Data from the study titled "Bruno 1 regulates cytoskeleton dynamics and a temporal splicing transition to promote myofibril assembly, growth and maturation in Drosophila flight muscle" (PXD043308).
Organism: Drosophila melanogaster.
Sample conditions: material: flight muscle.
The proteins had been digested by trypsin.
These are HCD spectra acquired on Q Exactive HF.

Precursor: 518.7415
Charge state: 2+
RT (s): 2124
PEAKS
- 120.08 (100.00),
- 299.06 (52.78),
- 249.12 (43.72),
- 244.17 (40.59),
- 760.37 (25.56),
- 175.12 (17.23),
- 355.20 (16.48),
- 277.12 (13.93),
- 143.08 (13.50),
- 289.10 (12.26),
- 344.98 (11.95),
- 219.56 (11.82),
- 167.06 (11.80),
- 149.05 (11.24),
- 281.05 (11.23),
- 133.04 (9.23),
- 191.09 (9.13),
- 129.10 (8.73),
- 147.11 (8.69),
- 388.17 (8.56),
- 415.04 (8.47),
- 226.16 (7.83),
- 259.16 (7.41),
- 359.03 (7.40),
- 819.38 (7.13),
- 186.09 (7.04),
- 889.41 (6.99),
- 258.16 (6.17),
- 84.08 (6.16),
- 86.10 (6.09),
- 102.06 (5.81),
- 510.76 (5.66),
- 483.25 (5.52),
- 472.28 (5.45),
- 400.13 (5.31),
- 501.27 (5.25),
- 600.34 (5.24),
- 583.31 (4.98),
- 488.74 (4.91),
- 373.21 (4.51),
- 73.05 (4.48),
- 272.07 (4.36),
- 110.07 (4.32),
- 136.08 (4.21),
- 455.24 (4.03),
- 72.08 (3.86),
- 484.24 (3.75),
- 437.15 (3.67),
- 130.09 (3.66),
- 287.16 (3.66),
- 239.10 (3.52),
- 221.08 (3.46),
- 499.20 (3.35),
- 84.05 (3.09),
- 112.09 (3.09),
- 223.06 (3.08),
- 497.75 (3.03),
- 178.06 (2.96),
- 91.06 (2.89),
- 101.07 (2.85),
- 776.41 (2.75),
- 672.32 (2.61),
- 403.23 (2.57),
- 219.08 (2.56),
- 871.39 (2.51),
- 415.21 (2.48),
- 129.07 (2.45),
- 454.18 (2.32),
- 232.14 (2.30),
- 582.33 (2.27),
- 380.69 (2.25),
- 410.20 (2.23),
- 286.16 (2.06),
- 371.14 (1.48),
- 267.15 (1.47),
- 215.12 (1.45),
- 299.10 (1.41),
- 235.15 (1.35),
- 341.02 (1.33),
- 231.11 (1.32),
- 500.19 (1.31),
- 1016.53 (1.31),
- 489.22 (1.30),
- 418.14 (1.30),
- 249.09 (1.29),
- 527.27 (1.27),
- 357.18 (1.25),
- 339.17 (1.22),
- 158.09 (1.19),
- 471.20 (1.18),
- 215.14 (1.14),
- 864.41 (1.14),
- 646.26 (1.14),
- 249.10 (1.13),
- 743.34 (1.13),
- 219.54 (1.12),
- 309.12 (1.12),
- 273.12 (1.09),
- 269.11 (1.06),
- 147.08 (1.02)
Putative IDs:
1) FEC[+57.0215]QVEPK, 0.99
Modifications: carbamidomethylation on C3
Monoisotopic mass: 1035.4695 Da
Precursor error: -1.0 ppm
Explained intensity: 53%
Bond coverage: 7 of 7
Order not fixed by the main ion series: none
Matched peaks: 72.08 = immonium V, 84.05 = immonium E-H2O, 84.08 = immonium K-NH3, 101.07 = immonium Q, 102.06 = immonium E, 120.08 = immonium F, 129.10 = y1-H2O, 130.09 = y1-NH3, 133.04 = immonium C(cam), 147.11 = y1, 226.16 = y2-H2O, 244.17 = y2, 249.12 = a2, 277.12 = b2, 289.10 = internal C[+57.0215]Q, 339.17 = internal QVE-H2O, 355.20 = y3-H2O, 357.18 = internal QVE, 373.21 = y3, 380.69 = y6^2, 388.17 = internal C[+57.0215]QV, 400.13 = internal EC[+57.0215]Q-H2O, 418.14 = internal EC[+57.0215]Q, 437.15 = b3, 472.28 = y4, 582.33 = y5-H2O, 583.31 = y5-NH3, 600.34 = y5, 646.26 = b5-H2O, 743.34 = y6-NH3, 760.37 = y6, 871.39 = y7-H2O, 889.41 = y7